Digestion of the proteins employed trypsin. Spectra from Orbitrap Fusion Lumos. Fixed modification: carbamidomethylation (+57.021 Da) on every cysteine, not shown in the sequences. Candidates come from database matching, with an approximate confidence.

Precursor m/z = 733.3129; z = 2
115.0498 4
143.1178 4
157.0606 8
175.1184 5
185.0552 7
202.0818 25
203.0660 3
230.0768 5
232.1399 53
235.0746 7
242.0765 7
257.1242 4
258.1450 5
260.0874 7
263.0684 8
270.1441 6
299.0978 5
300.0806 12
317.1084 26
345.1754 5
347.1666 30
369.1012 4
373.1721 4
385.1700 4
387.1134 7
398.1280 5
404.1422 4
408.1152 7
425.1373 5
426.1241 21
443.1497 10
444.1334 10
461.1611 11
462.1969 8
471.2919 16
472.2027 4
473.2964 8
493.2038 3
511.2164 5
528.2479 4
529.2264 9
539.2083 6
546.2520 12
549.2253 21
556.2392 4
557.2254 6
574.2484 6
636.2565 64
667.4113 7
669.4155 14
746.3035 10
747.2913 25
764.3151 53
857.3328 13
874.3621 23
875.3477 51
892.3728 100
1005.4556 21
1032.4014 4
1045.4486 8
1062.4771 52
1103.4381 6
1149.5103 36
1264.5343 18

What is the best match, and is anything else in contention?
SNDSGIQQSSDDGR 99%

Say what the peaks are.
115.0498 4 unknown
143.1178 4 unknown
157.0606 8 unknown
175.1184 5 y1+
185.0552 7 b2-NH3+
202.0818 25 b2+
203.0660 3 int DS
230.0768 5 int ND
232.1399 53 y2+
235.0746 7 unknown
242.0765 7 int DSG-H2O
257.1242 4 int QQ
258.1450 5 int SGI
260.0874 7 int DSG
263.0684 8 unknown
270.1441 6 unknown
299.0978 5 b3-H2O+
300.0806 12 b3-NH3+
317.1084 26 b3+
345.1754 5 unknown
347.1666 30 y3+
369.1012 4 unknown
373.1721 4 int DSGI
385.1700 4 unknown
387.1134 7 b4-NH3+
398.1280 5 unknown
404.1422 4 b4+
408.1152 7 unknown
425.1373 5 unknown
426.1241 21 unknown
443.1497 10 b5-H2O+
444.1334 10 b5-NH3+
461.1611 11 b5+
462.1969 8 y4+
471.2919 16 unknown
472.2027 4 unknown
473.2964 8 unknown
493.2038 3 unknown
511.2164 5 unknown
528.2479 4 unknown
529.2264 9 unknown
539.2083 6 unknown
546.2520 12 a6+
549.2253 21 y5+
556.2392 4 b6-H2O+
557.2254 6 unknown
574.2484 6 b6+
636.2565 64 y6+
667.4113 7 unknown
669.4155 14 unknown
746.3035 10 y7-H2O+
747.2913 25 y7-NH3+
764.3151 53 y7+
857.3328 13 unknown
874.3621 23 y8-H2O+
875.3477 51 y8-NH3+
892.3728 100 y8+
1005.4556 21 y9+
1032.4014 4 unknown
1045.4486 8 y10-NH3+
1062.4771 52 y10+
1103.4381 6 unknown
1149.5103 36 y11+
1264.5343 18 y12+

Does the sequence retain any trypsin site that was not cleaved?
The peptide contains none.

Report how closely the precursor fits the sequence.
Computed m/z 733.3111, giving +2.4 ppm error.